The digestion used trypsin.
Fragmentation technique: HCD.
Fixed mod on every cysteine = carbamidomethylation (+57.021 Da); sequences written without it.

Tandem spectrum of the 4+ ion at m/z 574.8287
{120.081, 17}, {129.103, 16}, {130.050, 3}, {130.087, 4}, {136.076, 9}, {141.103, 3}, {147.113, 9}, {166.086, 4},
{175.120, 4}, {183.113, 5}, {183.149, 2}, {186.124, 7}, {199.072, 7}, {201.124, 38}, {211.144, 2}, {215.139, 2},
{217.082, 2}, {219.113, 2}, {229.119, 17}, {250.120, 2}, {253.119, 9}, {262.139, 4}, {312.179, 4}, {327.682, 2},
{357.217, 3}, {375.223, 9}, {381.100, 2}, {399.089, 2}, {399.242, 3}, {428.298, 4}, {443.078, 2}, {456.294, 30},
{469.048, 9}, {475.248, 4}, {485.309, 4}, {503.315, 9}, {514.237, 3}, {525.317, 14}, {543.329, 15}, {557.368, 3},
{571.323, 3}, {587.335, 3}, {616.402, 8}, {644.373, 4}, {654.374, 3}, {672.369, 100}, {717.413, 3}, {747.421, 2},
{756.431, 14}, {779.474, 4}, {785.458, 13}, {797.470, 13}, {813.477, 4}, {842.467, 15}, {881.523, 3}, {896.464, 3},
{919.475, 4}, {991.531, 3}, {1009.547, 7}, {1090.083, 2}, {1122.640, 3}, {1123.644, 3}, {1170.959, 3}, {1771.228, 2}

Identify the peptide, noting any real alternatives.
RVSLSEIGFGKLETYIKLDK
Match confidence: high, 99%
Lower-ranked matches: none in contention

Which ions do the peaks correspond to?
120.081 = b2-NH3++, 129.103 = y1-H2O+, 130.087 = y1-NH3+, 136.076 = Imm-Y, 147.113 = y1+, 183.113 = internal-SL-H2O, 186.124 = internal-GK, 199.072 = internal-SE-H2O, 201.124 = internal-SL, 217.082 = internal-SE, 229.119 = internal-LD, 262.139 = y2+, 327.682 = b6-H2O++, 357.217 = y3-H2O+, 375.223 = y3+, 428.298 = a4+, 456.294 = b4+, 485.309 = y4-H2O+, 503.315 = y4+, 525.317 = b5-H2O+, 543.329 = b5+, 616.402 = y5+, 644.373 = b12++, 654.374 = y11++, 672.369 = b6+, 717.413 = b19+++, 747.421 = y13-H2O++, 756.431 = y13++, 779.474 = y6+, 785.458 = b7+, 842.467 = b8+, 991.531 = y8-H2O+, 1009.547 = y8+, 1122.640 = y9+, 1123.644 = y9+ isotope

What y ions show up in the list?
y1, y2, y3, y4, y5, y6, y8, y9, y11 and y13.

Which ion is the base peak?
m/z 672.369, ion b6+, the first 6 residues (RVSLSE), charge 1+.

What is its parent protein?
Cyclin-dependent kinase 16 (CDK16, Q00536), residues 151 to 170.

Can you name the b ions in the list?
b4, b5, b6, b7, b8, b12 and b19.